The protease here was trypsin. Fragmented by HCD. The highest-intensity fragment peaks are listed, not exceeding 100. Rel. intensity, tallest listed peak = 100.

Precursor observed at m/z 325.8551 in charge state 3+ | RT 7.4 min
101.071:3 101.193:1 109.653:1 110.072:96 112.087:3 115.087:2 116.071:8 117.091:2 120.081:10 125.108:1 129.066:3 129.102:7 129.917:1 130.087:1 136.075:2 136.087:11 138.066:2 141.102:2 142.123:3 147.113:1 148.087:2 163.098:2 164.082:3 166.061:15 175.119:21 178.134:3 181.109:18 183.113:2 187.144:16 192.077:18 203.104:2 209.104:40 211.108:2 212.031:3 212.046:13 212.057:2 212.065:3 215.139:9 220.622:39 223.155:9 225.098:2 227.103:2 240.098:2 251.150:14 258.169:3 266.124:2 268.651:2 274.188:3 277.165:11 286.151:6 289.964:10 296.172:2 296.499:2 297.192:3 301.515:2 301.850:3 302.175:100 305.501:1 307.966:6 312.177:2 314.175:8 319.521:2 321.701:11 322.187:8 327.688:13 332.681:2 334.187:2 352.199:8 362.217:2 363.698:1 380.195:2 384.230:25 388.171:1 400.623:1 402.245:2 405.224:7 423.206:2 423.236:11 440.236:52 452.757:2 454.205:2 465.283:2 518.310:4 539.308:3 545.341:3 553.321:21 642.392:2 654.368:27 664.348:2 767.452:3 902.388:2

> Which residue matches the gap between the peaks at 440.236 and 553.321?
The spacing of 113.085 matches leucine or isoleucine (L/I), whose residue mass is 113.084.

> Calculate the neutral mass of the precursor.
Take the m/z, subtract 1.00728, multiply what remains by 3, and you get 974.543 Da.

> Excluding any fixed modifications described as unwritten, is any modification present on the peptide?
No modification to report.

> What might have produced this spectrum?
AHLTIHQR
Chance of being right: 0.99

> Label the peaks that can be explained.
175.12: y1, 440.24: y3, 220.62: y3²⁺, 553.32: y4, 277.17: y4²⁺, 654.37: y5, 327.69: y5²⁺, 767.45: y6, 384.23: y6²⁺, 452.76: y7²⁺, 302.18: y7³⁺, 209.10: b2, 322.19: b3, 423.24: b4, 286.15: y2-NH3, 423.21: y3-NH3, 268.65: y4-NH3²⁺, 405.22: b4-H2O, 518.31: b5-H2O, 181.11: a2, 187.14: LT-CO internal, 215.14: LT internal, 223.16: HL-CO internal, 251.15: HL internal, 266.12: HQ internal, 334.19: HLT-H2O internal, 352.20: HLT internal, 465.28: HLTI internal, 101.07: imm. Q, 110.07: imm. H, 112.09: imm. R-NH3